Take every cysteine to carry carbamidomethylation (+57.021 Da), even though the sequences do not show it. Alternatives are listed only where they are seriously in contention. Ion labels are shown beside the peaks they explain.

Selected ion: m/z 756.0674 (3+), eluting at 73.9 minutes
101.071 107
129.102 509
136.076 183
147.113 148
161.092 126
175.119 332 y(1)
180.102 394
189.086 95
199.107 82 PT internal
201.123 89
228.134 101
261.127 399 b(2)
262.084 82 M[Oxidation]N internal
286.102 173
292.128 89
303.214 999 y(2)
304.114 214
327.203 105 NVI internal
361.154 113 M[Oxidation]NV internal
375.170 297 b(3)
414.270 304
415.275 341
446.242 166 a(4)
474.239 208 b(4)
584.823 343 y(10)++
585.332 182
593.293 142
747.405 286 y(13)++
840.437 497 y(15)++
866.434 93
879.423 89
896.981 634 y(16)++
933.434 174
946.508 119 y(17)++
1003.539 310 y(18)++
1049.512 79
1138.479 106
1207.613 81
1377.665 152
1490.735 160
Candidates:
  IM[Oxidation]NVIGEPIDERGPIPTDKR [90%]
Modifications: oxidation on M2
Molecular formula: C97H164N28O32S
Calculated mass: 2265.1787 Da
Precursor error: +0.7 ppm
Intensity explained: 55%
Bonds covered: 8 of 19
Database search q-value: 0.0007
Residues the ladder does not order: I1-M2, G6-E7, P8-D10, E11-D18

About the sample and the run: The sample material stems from Dreissena rostriformis bugensis. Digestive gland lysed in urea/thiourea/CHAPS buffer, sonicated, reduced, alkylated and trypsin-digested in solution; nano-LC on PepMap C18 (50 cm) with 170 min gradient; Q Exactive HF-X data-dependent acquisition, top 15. Sample conditions: material: digestive gland. The protease used was trypsin. Data were collected on Q Exactive HF-X.